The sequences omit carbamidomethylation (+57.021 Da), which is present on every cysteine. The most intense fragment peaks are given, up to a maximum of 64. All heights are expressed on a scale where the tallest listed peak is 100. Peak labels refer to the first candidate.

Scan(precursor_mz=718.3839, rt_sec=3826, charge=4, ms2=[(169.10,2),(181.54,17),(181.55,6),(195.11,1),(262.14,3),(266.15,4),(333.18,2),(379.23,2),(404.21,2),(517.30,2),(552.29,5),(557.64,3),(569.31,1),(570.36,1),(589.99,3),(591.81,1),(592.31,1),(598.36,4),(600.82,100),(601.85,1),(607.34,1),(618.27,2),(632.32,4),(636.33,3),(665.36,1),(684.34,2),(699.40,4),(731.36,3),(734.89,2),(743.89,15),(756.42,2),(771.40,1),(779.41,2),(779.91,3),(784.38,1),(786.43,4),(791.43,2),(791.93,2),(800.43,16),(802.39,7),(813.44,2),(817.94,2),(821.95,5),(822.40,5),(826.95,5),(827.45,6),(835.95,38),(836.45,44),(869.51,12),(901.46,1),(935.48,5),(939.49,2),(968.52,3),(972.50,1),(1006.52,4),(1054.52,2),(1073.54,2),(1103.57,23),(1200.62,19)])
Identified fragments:
- 169.10: internal AP
- 195.11: internal PP
- 262.14: y2
- 266.15: internal APP
- 333.18: y3
- 379.23: internal LAPP
- 404.21: y4
- 517.30: y5
- 552.29: y10²⁺
- 557.64: b16³⁺
- 569.31: internal PPALW(kyn)
- 570.36: a5
- 589.99: b17³⁺
- 591.81: y11-H2O²⁺
- 592.31: y11-H2O²⁺+i
- 598.36: b5
- 600.82: y11²⁺
- 607.34: b11²⁺
- 632.32: y6
- 636.33: y12²⁺
- 684.34: internal PPALW(kyn)D
- 699.40: b6
- 734.89: b14-H2O²⁺
- 743.89: b14²⁺
- 756.42: b7
- 791.43: b15-H2O²⁺
- 791.93: b15-H2O²⁺+i
- 800.43: b15²⁺
- 822.40: y7
- 826.95: b16-H2O²⁺
- 827.45: b16-H2O²⁺+i
- 835.95: b16²⁺
- 836.45: b16²⁺+i
- 869.51: b8
- 935.48: y8
- 968.52: b19²⁺
- 1006.52: y9
- 1103.57: y10
- 1200.62: y11
First choice: KINELTGIKESDTGLAPPALW(kyn)DLAADK
Match probability: 90%
Modifications: oxidation to kynurenine on W21; Error: -0.3 ppm; Matched intensity: 84%; Protein: 26S proteasome regulatory subunit 7 (PSMC2, P35998); Location: 58-84; Protein's organism: Homo sapiens; Neutral mass: 2869.506 Da; Residues the ladder does not order: K1-L5, K9-S11, D12-G14, D26-K27

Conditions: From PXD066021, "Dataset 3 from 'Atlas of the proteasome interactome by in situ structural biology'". The sample was obtained from Homo sapiens. The sample: strain: HCT116; material: cells; genotype: RPN11 biotin-TEV tagged knock-in; treatment: in situ SDA UV crosslinking. Proteolysis was carried out with trypsin. Measured on Orbitrap Eclipse.